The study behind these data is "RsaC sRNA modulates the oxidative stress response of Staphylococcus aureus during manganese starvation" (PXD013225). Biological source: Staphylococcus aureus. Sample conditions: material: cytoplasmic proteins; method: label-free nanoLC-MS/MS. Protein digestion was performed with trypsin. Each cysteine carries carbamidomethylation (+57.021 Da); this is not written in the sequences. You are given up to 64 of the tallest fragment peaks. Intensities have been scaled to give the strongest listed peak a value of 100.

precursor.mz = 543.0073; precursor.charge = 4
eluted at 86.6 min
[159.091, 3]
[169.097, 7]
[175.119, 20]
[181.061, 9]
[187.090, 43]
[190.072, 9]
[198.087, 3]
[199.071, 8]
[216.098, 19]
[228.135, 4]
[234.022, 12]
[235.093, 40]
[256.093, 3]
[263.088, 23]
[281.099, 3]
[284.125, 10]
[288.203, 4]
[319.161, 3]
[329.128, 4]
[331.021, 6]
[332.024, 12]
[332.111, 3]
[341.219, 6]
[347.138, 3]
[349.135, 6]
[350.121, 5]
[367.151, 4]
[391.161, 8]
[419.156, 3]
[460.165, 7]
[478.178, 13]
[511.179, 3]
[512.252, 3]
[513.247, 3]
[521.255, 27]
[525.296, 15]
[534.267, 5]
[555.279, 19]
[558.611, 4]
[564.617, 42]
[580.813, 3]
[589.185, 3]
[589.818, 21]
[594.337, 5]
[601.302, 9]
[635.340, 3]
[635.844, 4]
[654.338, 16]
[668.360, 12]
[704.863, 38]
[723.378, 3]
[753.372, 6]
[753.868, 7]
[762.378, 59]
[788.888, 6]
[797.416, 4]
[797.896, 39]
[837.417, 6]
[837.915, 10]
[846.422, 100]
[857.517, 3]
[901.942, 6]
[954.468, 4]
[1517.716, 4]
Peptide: MMSQPADTEEGRIEQYKR (confidence 99%)
Modified residues: none
Chemical formula: C89H145N27O32S2
Precursor error: +0.5 ppm
Intensity explained: 68%
Protein: Uncharacterized hydrolase SAV2581 (SAV2581, Q99R57)
Location: 176-193
Species: Staphylococcus aureus
Residues the ladder does not order: G11-I13, Q15-K17
Fragment assignments: 169.097 -> internal PA | 175.119 -> y1 | 198.087 -> internal SQ-H2O | 216.098 -> internal SQ | 235.093 -> a2 | 263.088 -> b2 | 284.125 -> internal PAD | 329.128 -> internal MSQ-H2O | 332.111 -> b3-H2O | 347.138 -> internal MSQ | 350.121 -> b3 | 460.165 -> b4-H2O | 478.178 -> b4 | 525.296 -> y8(2+) | 564.617 -> y14(3+) | 580.813 -> y9-H2O(2+) | 589.818 -> y9(2+) | 594.337 -> y4 | 654.338 -> y10(2+) | 704.863 -> y11(2+) | 723.378 -> y5 | 753.372 -> y12-H2O(2+) | 753.868 -> y12-NH3(2+) | 762.378 -> y12(2+) | 788.888 -> y13-H2O(2+) | 797.896 -> y13(2+) | 837.417 -> y14-H2O(2+) | 837.915 -> y14-NH3(2+) | 846.422 -> y14(2+) | 901.942 -> y15-NH3(2+)